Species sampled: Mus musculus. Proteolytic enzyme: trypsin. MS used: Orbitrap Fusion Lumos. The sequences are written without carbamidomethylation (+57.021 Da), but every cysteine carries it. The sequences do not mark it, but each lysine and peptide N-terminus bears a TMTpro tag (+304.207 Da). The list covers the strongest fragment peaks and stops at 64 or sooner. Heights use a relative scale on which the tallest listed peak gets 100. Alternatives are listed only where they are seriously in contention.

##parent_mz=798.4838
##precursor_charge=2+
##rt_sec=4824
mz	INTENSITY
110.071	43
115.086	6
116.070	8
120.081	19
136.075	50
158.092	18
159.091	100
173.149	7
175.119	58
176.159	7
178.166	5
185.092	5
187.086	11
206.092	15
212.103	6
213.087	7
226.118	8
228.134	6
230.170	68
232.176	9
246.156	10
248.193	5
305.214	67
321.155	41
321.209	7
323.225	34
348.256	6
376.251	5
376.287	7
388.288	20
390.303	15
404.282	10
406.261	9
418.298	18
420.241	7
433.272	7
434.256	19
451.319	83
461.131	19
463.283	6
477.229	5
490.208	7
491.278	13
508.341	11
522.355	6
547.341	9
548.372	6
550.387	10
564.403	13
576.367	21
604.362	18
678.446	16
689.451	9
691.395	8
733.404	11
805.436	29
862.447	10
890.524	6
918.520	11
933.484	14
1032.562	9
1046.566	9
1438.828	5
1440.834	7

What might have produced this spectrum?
{"EGLSNINLK": "99%"}

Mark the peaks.
* 305.21 = tag ion
* 406.26 = a1
* 434.26 = b1
* 451.32 = y1
* 463.28 = a2
* 491.28 = b2
* 564.40 = y2
* 576.37 = a3
* 604.36 = b3
* 678.45 = y3
* 691.40 = b4
* 805.44 = b5
* 890.52 = a6
* 918.52 = b6
* 1032.56 = b7

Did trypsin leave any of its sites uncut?
None.

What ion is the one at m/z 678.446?
m/z 678.446 is identified as y3, representing the last 3 residues (NLK), charge 1+.

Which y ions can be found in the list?
y1, y2 and y3.

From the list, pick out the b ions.
b1, b2, b3, b4, b5, b6 and b7.